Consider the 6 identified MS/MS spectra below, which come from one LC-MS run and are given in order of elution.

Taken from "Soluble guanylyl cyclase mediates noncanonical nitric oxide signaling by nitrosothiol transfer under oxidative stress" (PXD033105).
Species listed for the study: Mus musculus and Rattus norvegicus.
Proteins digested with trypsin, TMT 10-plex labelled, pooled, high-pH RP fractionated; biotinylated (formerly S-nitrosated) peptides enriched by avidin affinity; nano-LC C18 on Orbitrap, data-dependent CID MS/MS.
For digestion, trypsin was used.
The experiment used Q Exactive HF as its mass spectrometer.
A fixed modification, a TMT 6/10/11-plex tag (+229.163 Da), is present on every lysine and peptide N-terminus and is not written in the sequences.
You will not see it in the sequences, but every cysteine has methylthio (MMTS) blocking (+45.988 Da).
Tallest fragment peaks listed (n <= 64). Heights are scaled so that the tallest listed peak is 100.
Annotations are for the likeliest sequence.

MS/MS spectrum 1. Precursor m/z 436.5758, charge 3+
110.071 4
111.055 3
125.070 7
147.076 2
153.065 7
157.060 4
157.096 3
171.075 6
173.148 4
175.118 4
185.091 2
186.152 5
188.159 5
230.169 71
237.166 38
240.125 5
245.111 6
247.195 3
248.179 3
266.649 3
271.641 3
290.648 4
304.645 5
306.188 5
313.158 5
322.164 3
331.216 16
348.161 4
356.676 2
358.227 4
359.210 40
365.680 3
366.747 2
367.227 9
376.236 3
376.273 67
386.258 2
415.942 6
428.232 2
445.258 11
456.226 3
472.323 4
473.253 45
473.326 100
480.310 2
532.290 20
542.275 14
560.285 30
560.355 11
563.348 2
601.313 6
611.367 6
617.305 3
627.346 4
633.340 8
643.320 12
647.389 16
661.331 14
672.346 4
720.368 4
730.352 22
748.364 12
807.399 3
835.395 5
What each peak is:
mz,ion
376.273,y1 +K
473.326,y2 +P
237.166,y2^2
560.355,y3 +S
647.389,y4 +S
359.210,b1 +E
473.253,b2 +N
560.285,b3 +S
661.331,b4 +T
748.364,b5 +S
835.395,b6 +S
456.226,b2-NH3
542.275,b3-H2O
643.320,b4-H2O
730.352,b5-H2O
331.216,a1
445.258,a2
532.290,a3
633.340,a4
720.368,a5
807.399,a6
157.096,internal SP-CO
185.091,internal SP
230.169,tag ion
Peptide: ENSTSSPK, 99%
Monoisotopic mass: 1306.7134 Da
Protein match: Nascent polypeptide associated complex subunit alpha (Naca, M0R9L0)
Residues the ladder does not order: none

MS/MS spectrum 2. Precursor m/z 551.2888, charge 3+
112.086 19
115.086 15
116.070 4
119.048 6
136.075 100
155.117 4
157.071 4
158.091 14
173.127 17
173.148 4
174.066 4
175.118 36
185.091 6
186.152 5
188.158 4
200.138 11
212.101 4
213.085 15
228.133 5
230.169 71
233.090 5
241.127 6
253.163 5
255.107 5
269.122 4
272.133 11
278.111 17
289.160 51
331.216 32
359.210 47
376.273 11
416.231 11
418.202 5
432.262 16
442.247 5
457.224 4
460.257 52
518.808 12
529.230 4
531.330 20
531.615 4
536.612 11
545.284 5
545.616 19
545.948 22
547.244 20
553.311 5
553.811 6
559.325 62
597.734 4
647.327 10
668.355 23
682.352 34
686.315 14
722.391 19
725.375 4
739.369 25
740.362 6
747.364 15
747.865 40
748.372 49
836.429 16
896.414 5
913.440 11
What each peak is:
mz,ion
175.118,y1 +R
289.160,y2 +N
418.202,y3 +E
547.244,y4 +E
647.327,y10^2
359.210,b1 +E
460.257,b2 +T
559.325,b3 +V
722.391,b4 +Y
836.429,b5 +N
553.311,b7^2 +LR
682.352,b9^2 +EE
739.369,b10^2 +N
158.091,y1-NH3
272.133,y2-NH3
529.230,y4-H2O
686.315,y5-NH3
913.440,y7-NH3
457.224,y7-NH3^2
442.247,b2-H2O
331.216,a1
432.262,a2
531.330,a3
545.284,precursor-H2O^3
545.616,precursor-NH3^3
200.138,internal NL-CO
228.133,internal NL
278.111,internal YN
112.086,Imm-R-NH3
136.075,Imm-Y
230.169,tag ion
545.948,precursor-NH3^3 isotope
553.811,b7^2 isotope
Peptide: ETVYNLREENR, 99%
Monoisotopic mass: 1650.8528 Da
Residues the ladder does not order: L6-R7

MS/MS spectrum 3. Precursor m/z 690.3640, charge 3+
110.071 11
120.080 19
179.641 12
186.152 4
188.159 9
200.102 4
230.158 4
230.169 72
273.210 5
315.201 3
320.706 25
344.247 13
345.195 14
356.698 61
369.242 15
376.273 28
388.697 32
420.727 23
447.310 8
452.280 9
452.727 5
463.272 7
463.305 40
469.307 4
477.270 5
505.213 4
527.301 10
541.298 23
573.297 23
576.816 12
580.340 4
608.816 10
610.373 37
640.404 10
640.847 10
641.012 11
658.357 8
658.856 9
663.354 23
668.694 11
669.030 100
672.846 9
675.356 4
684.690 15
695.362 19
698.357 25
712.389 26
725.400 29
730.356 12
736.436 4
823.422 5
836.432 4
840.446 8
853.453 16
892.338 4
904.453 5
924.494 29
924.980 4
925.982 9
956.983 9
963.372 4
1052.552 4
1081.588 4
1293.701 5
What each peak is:
mz,ion
376.273,y1 +K
463.305,y2 +S
610.373,y3 +F
725.400,y4 +D
853.453,y5 +Q
924.494,y6 +A
1052.552,y7 +Q
1293.701,y9 +QL
388.697,b4^2
904.453,b5 +Q
452.727,b5^2
573.297,b7^2 +LQ
608.816,b8^2 +A
672.846,b9^2 +Q
730.356,b10^2 +D
836.432,y5-NH3
469.307,b2-CH4SO
712.389,b4-CH4SO
840.446,b5-CH4SO
1081.588,b7-CH4SO
669.030,precursor-CH4SO^3
684.690,precursor-NH3^3
120.080,Imm-F
230.169,tag ion
Peptide: RM(ox)QDQLQAQDFSK, 99%
Monoisotopic mass: 2068.0777 Da
Residues the ladder does not order: R1-D4

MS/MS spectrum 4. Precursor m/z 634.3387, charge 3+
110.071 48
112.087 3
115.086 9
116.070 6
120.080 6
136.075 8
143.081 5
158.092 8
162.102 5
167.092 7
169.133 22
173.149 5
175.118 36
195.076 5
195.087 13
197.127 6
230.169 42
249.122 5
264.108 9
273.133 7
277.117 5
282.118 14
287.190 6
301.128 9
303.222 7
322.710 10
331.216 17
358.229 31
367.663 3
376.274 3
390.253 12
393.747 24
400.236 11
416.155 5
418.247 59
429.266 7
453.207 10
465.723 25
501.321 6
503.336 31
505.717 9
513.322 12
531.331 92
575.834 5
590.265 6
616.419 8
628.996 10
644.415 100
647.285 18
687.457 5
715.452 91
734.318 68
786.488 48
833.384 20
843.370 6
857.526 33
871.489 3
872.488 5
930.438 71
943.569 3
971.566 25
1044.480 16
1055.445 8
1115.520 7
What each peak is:
mz,ion
175.118,y1 +R
453.207,y3 +YD
590.265,y4 +H
647.285,y5 +G
734.318,y6 +S
367.663,y6^2
833.384,y7 +V
930.438,y8 +P
465.723,y8^2
1044.480,y9 +N
1115.520,y10 +A
331.216,b1 +T
418.247,b2 +S
531.331,b3 +I
644.415,b4 +L
715.452,b5 +A
786.488,b6 +A
857.526,b7 +A
971.566,b8 +N
158.092,y1-NH3
400.236,b2-H2O
513.322,b3-H2O
303.222,a1
390.253,a2
503.336,a3
616.419,a4
687.457,a5
943.569,a8
115.086,internal AA-CO
143.081,internal AA
167.092,internal GH-CO
169.133,internal PV-CO
195.087,internal GH
197.127,internal PV
264.108,internal SGH-H2O
273.133,internal HY-CO
282.118,internal SGH
301.128,internal HY
416.155,internal HYD
110.071,Imm-H
112.087,Imm-R-NH3
136.075,Imm-Y
230.169,tag ion
Peptide: TSILAAANPVSGHYDR, 99%
Monoisotopic mass: 1900.0006 Da
Residues the ladder does not order: Y14-D15

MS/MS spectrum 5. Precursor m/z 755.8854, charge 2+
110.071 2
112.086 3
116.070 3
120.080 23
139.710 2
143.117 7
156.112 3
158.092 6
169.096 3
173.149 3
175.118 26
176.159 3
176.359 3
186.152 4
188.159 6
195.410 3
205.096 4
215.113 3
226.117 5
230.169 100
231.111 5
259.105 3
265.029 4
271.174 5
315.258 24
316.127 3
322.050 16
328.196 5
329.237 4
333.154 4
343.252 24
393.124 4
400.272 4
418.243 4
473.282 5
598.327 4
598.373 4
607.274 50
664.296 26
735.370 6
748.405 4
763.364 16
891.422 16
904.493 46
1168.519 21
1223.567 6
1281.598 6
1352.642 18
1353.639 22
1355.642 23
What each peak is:
mz,ion
175.118,y1 +R
473.282,y5
748.405,y7 +QF
904.493,y9 +GV
1168.519,y11 +CD
343.252,b1 +I
607.274,b3 +CD
664.296,b4 +G
763.364,b5 +V
891.422,b6 +Q
1223.567,b10
158.092,y1-NH3
271.174,y2-NH3
328.196,y3-NH3
315.258,a1
735.370,a5
205.096,internal FG
265.029,internal CD
322.050,internal CDG
333.154,internal QFG
112.086,Imm-R-NH3
120.080,Imm-F
230.169,tag ion
Peptide: ICDGVQFGAGIR, 99%
Monoisotopic mass: 1509.7635 Da
Residues the ladder does not order: C2-D3, G8-G10

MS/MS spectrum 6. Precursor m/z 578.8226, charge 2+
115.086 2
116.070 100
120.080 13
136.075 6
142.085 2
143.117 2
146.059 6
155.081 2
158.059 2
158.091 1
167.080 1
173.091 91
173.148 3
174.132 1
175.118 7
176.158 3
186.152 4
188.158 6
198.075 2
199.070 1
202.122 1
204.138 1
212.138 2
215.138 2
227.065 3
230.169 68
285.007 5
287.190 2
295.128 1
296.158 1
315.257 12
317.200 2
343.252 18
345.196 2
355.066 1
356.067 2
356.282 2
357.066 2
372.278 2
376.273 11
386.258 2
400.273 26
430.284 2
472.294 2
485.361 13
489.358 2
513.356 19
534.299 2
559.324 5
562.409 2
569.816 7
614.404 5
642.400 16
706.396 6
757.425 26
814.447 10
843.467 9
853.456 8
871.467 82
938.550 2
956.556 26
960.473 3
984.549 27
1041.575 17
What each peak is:
mz,ion
116.070,y1 +P
173.091,y2 +G
343.252,b1 +L
400.273,b2 +G
513.356,b3 +L
642.400,b4 +E
757.425,b5 +D
814.447,b6 +G
871.467,b7 +G
984.549,b8 +L
1041.575,b9 +G
155.081,y2-H2O
853.456,b7-H2O
315.257,a1
372.278,a2
485.361,a3
614.404,a4
843.467,a7
956.556,a8
569.816,precursor-H2O^2
230.169,tag ion
Peptide: LGLEDGGLGP, 99%
Monoisotopic mass: 1155.6338 Da
Protein match: Phosphatidylinositol 4,5-bisphosphate 5-phosphatase A (Inpp5j, Q9JMC1)
Residues the ladder does not order: none